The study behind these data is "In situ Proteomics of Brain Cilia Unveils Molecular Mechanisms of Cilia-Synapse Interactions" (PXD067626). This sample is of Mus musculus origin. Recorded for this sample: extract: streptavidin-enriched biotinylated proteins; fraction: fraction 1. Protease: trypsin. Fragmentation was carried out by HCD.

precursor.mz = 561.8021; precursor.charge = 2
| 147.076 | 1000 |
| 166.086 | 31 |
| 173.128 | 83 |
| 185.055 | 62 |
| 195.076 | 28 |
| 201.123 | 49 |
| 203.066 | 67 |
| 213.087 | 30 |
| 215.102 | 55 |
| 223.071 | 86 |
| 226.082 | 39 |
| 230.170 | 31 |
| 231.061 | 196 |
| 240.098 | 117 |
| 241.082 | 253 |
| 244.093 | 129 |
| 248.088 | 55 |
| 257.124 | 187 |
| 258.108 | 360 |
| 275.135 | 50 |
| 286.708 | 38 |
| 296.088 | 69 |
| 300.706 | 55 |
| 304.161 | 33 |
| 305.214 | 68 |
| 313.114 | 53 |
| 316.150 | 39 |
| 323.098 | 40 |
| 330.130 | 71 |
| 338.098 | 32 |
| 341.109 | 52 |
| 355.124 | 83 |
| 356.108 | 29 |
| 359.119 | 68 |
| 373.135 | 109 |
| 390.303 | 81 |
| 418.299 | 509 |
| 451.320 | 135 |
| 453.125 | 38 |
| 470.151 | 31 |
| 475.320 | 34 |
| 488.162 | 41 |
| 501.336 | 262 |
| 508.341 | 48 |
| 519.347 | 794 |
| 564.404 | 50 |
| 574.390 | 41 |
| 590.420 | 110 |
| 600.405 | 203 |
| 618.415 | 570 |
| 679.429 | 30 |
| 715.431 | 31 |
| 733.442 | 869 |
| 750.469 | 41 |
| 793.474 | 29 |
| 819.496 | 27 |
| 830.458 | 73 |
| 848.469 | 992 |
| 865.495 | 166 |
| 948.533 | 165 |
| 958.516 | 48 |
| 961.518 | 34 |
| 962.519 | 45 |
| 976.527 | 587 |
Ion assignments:
147.08 → y1
848.47 → b5
733.44 → b4
519.35 → b2
976.53 → b6
618.42 → b3
418.30 → b1
258.11 → y2-NH3
501.34 → b2-H2O
600.41 → b3-H2O
231.06 → int(DD)
257.12 → y2-H2O
948.53 → a6
244.09 → int(DQ)
590.42 → a3
373.14 → y3-NH3
173.13 → int(TV-CO)
390.30 → a1
830.46 → b5-H2O
330.13 → int(VDD)
359.12 → int(DDQ)
305.21 → cleaved tag
203.07 → int(DD-CO)
215.10 → int(VD)
275.14 → y2
201.12 → int(TV)
958.52 → b6-H2O
488.16 → y4-NH3
316.15 → int(TVD)
715.43 → b4-H2O
Interpretation: (+304.21)-LTVDDQQ - 0.99
Calculated monoisotopic mass: 1121.5889 Da; Precursor mass error: +0.7 ppm; Intensity explained: 80%; Backbone bonds with an ion: 6 of 6; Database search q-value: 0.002; From protein: Neurexin-1 (Nrxn1, Q9CS84); Residues: 830-836; Stretches of unproven order: none